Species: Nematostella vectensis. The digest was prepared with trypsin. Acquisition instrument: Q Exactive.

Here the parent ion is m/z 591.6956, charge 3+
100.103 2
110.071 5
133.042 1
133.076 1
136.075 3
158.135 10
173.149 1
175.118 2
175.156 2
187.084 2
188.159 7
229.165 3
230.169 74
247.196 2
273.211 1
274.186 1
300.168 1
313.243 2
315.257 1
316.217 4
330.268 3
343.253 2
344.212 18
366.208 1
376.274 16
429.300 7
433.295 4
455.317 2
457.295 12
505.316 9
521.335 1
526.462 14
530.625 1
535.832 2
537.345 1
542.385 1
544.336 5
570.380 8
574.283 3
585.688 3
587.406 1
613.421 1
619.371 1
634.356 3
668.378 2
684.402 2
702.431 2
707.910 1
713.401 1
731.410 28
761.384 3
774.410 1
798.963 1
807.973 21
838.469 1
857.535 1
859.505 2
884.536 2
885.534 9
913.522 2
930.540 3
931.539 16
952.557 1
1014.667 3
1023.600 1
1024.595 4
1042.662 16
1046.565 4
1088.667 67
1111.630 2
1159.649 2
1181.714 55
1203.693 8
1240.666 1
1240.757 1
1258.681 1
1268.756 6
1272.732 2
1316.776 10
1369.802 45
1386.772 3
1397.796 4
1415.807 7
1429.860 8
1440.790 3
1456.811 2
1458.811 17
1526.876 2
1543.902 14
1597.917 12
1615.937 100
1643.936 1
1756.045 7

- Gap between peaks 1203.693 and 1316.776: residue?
  It works out to 113.083, which fits leucine or isoleucine (L/I) (residue mass 113.084).

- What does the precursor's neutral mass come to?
  1772.065 Da, obtained as 3 × (m/z − 1.00728).

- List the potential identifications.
  [TMT6plex]-NLLDK[TMT6plex]PEEK[TMT6plex] - 0.99

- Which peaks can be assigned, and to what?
  376.274 is y1+, 505.316 is y2+, 634.356 is y3+, 731.410 is y4+, 366.208 is y4++, 1088.667 is y5+, 1203.693 is y6+, 1316.776 is y7+, 1429.860 is y8+, 344.212 is b1+, 457.295 is b2+, 570.380 is b3+, 1042.662 is b5+, 1268.756 is b7+, 1397.796 is b8+, 713.401 is y4-H2O+, 535.832 is y5-H2O++, 668.378 is b4-NH3+, 316.217 is a1+, 429.300 is a2+, 542.385 is a3+, 1014.667 is a5+, 1240.757 is a7+, 1369.802 is a8+, 585.688 is parent-H2O+++, 230.169 is whole tag

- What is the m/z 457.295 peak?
  m/z 457.295 is labelled b2+, which refers to the first 2 residues (NL), charge 1+.

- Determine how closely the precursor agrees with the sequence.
  The error is -0.1 ppm relative to the theoretical m/z of 591.6957.